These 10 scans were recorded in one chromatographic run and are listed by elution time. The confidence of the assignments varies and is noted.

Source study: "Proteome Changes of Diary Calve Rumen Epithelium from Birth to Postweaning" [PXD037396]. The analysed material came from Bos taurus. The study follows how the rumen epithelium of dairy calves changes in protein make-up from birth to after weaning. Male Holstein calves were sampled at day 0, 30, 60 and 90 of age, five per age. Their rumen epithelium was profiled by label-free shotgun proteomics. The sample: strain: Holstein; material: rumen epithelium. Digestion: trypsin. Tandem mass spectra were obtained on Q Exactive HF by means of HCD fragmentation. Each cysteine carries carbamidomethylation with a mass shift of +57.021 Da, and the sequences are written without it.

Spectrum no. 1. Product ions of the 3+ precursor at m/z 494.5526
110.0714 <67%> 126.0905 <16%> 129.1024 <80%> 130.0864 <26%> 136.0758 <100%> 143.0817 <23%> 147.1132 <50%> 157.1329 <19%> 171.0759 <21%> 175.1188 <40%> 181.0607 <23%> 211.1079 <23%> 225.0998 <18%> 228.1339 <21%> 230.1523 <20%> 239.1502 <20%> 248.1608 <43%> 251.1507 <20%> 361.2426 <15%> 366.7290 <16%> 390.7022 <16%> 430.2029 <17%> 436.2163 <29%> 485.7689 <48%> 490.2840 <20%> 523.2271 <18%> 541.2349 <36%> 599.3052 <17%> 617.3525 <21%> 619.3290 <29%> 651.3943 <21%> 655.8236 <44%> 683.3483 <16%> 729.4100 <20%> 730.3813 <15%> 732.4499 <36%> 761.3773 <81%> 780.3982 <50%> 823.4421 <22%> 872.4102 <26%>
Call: NM[Oxidation]NKDDEEEITK
Estimated confidence: probable, 90%
Next best: none close
Mods: oxidation on M2
Elemental formula: C58H96N16O27S
Precursor mass error: +0.6 ppm
Share of listed intensity explained: 23%
Residues the ladder does not order: N1-E7
Peak annotations:
129.1024  y1-H2O+
130.0864  y1-NH3+
147.1132  y1+
230.1523  y2-H2O+
248.1608  y2+
361.2426  y3+
490.2840  y4+
619.3290  y5+

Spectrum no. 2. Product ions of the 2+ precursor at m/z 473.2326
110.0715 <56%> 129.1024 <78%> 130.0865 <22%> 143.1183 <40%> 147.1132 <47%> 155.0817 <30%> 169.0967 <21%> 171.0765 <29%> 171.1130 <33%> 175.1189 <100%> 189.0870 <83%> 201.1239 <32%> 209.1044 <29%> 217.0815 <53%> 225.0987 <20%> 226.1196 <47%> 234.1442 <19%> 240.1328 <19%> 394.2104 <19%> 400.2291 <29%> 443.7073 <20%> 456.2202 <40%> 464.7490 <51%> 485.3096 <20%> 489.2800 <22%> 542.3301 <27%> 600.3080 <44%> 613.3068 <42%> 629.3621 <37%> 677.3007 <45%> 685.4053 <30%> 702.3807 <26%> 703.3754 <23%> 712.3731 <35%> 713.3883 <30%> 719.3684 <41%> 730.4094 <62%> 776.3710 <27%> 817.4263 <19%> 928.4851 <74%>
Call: GPALCGSQR
Estimated confidence: probable, 90%
Next best: none close
Mods: only the fixed ones
Elemental formula: C37H64N14O13S
Precursor mass error: +0.9 ppm
Share of listed intensity explained: 12%
Residues the ladder does not order: G1-P2, L4-Q8
Peak annotations:
155.0817  b2+
175.1189  y1+
226.1196  b3+

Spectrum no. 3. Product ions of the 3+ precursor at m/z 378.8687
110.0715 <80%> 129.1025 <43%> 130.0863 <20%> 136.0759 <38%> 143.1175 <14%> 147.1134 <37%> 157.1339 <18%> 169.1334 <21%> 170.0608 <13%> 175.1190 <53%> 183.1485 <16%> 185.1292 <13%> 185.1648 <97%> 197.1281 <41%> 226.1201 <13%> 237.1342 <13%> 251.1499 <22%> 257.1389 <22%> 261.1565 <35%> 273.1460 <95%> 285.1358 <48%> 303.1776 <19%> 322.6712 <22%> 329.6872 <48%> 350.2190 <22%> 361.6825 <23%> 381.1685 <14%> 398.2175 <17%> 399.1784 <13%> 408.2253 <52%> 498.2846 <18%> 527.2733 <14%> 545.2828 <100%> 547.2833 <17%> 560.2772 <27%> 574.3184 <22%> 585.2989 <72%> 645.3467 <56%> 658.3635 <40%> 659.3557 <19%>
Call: ELAVHPSPER
Estimated confidence: probable, 90%
Next best: none close
Mods: none
Elemental formula: C49H79N15O16
Precursor mass error: +1.2 ppm
Share of listed intensity explained: 17%
Residues the ladder does not order: E1-V4, P6-E9
Peak annotations:
110.0715  immonium H
175.1190  y1+
361.6825  y6++
585.2989  y5+

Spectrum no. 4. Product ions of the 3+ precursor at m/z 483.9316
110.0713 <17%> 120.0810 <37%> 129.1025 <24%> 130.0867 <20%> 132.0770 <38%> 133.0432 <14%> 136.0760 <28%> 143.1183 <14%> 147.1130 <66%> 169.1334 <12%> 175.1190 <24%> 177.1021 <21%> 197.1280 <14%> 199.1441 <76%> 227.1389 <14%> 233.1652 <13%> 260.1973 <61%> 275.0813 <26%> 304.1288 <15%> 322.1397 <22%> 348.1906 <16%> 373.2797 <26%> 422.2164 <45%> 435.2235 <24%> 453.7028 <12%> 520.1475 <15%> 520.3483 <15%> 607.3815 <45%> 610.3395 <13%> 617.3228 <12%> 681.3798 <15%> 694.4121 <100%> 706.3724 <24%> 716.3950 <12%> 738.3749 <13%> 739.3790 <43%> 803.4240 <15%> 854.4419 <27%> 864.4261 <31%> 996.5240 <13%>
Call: VPASVTDVAGHLQR
Estimated confidence: probable, 90%
Next best: none close
Mods: none
Elemental formula: C62H104N20O20
Precursor mass error: -0.4 ppm
Share of listed intensity explained: 10%
Residues the ladder does not order: V1-P2, A3-V5, T6-V8, G10-Q13
Peak annotations:
110.0713  immonium H
169.1334  a2+
175.1190  y1+
197.1280  b2+
610.3395  y5+
681.3798  y6+
996.5240  y9+
Probably co-isolated: NCSSFLIK/2 at m/z 484.75, with y1+ 147.1130, y2+ 260.1973, b2+ 275.0813, y3+ 373.2797, y4+ 520.3483, y5+ 607.3815, y6+ 694.4121, y7+ 854.4419

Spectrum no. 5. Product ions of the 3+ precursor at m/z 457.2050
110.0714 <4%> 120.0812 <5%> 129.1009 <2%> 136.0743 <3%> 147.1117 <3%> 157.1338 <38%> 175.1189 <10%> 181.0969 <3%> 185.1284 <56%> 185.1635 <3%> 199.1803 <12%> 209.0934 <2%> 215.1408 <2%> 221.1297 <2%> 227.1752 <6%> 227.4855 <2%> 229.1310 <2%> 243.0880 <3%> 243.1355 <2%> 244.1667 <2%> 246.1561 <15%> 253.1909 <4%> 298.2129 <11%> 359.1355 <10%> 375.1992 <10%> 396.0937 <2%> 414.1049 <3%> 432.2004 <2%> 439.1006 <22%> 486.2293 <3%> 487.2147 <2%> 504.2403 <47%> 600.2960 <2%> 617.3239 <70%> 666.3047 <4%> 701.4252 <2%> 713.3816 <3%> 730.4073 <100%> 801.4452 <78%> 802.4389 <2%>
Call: QPFCDGSHFFK
Estimated confidence: uncertain, 45%
Next best: ELGMTDAFEEAR as its M+1 isotope [outside chance, 25%]
The evidence is split between these peptides.
Peak annotations, assuming the first:
110.0714  immonium H
120.0812  immonium F
129.1009  y1-H2O+
147.1117  y1+
209.0934  b2-NH3+
221.1297  y3++

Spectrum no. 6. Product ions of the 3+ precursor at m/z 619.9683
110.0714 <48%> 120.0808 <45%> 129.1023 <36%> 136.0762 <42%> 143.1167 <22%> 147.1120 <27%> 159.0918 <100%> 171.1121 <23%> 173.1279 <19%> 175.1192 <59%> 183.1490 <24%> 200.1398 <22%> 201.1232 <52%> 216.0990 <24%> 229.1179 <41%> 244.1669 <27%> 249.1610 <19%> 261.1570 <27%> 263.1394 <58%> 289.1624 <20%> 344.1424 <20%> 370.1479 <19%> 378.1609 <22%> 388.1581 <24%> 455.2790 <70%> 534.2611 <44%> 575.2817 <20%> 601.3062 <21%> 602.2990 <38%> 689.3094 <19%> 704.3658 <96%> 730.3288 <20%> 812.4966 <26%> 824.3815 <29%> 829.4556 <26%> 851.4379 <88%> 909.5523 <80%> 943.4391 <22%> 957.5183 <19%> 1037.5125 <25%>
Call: IPPSEMFLSESDKYSK
Estimated confidence: probable, 90%
Next best: none close
Mods: none
Elemental formula: C83H128N18O28S
Precursor mass error: -1.9 ppm
Share of listed intensity explained: 18%
Residues the ladder does not order: I1-P2, P3-M6, F7-L8, S9-S15
Peak annotations:
120.0808  immonium F
129.1023  y1-H2O+
136.0762  immonium Y
147.1120  y1+
183.1490  a2+
602.2990  y10++
824.3815  y14++
943.4391  y8+
Probably co-isolated: NSWFGISGSQR/2 at m/z 619.80, with y1+ 175.1192, y5+ 534.2611, y7+ 704.3658, y8+ 851.4379, y9+ 1037.5125

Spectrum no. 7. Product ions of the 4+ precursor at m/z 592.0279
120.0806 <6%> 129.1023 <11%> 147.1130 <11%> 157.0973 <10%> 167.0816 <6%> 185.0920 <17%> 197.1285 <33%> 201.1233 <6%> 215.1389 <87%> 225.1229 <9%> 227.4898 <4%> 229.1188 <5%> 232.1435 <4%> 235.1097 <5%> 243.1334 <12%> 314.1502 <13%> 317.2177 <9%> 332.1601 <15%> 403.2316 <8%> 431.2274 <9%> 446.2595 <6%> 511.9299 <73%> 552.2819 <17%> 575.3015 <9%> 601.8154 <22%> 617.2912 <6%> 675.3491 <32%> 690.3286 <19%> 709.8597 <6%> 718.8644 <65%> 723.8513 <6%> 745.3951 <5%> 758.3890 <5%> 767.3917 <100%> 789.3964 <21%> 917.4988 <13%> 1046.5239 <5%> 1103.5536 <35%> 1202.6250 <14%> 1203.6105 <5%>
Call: IDINPESPDHYLVDHCIDGR
Estimated confidence: uncertain, 45%
Next best: none close
Peak annotations:
201.1233  a2+
229.1188  b2+
232.1435  y2+

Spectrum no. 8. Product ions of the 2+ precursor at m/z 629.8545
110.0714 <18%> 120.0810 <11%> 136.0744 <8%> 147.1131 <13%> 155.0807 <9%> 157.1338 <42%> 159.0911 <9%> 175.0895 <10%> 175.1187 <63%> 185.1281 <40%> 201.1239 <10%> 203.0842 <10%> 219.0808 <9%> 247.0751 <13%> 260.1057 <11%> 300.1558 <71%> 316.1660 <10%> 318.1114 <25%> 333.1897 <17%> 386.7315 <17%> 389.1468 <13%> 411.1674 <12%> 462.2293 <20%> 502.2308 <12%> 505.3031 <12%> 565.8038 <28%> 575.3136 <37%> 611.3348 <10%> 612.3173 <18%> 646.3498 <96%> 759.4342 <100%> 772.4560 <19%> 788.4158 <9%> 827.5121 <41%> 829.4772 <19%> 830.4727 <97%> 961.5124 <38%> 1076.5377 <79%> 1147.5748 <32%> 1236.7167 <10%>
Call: MAGATPVFVPLR
Estimated confidence: probable, 90%
Next best: none close
Mods: none
Elemental formula: C58H95N15O14S
Precursor mass error: +3.2 ppm
Share of listed intensity explained: 13%
Residues the ladder does not order: M1-A2, A4-T5, P6-L11
Peak annotations:
120.0810  immonium F
175.0895  a2+
175.1187  y1+
203.0842  b2+
260.1057  b3+
827.5121  y7+
Probably co-isolated: LADMALALESAR/2 at m/z 630.83, with b2+ 185.1281, b3+ 300.1558, y3+ 333.1897, y4+ 462.2293, b5+ 502.2308, y5+ 575.3136, y6+ 646.3498, y7+ 759.4342, y8+ 830.4727, y9+ 961.5124, y10+ 1076.5377, y11+ 1147.5748

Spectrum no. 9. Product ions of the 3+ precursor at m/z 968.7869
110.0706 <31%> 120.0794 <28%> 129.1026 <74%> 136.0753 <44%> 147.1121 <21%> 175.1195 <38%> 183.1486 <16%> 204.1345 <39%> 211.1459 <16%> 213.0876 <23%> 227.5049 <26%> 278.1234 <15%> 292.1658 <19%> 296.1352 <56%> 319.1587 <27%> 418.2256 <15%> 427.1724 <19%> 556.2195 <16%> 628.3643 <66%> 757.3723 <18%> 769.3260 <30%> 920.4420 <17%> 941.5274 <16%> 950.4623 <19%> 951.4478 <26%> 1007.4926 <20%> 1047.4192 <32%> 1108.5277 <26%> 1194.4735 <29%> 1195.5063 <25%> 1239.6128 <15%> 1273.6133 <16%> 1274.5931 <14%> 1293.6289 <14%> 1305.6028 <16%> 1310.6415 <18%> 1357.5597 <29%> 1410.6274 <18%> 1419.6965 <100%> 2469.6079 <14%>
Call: GTHMENVYDFYKPDVTSEYPLVDGK
Estimated confidence: secure, 99%
Next best: none close
Mods: none
Elemental formula: C131H190N30O43S
Precursor mass error: +2.2 ppm
Share of listed intensity explained: 70%
Residues the ladder does not order: G1-H3, N6-V7, Y8-D9, P13-T16, S17-Y19, P20-L21
Peak annotations:
110.0706  immonium H
120.0794  immonium F
129.1026  y1-H2O+
136.0753  immonium Y
147.1121  y1+
204.1345  y2+
213.0876  int PD
278.1234  b3-H2O+
292.1658  int YK
296.1352  b3+
319.1587  y3+
418.2256  y4+
427.1724  b4+
556.2195  b5+
628.3643  y6+
769.3260  b7+
1007.4926  y9+
1047.4192  b9+
1194.4735  b10+
1239.6128  y21++
1305.6028  y12-NH3+
1357.5597  b11+
1419.6965  y13+

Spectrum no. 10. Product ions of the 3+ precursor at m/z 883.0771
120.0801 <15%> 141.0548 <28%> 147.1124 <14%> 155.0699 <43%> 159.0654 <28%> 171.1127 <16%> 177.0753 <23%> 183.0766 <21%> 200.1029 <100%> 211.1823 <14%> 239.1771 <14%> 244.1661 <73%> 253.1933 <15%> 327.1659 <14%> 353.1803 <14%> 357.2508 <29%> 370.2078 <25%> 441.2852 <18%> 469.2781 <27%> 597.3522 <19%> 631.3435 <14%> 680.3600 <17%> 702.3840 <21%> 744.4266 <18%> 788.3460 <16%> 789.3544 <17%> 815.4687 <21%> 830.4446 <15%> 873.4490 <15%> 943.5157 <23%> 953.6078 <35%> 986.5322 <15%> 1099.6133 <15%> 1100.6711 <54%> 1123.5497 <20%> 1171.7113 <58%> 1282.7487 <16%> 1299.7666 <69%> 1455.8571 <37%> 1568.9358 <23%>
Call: VADPWGGSYMMESLTNDIYDAALK
Estimated confidence: uncertain, 60%
Next best: none close
Peak annotations:
147.1124  y1+
171.1127  b2+
680.3600  y6+
1123.5497  y10+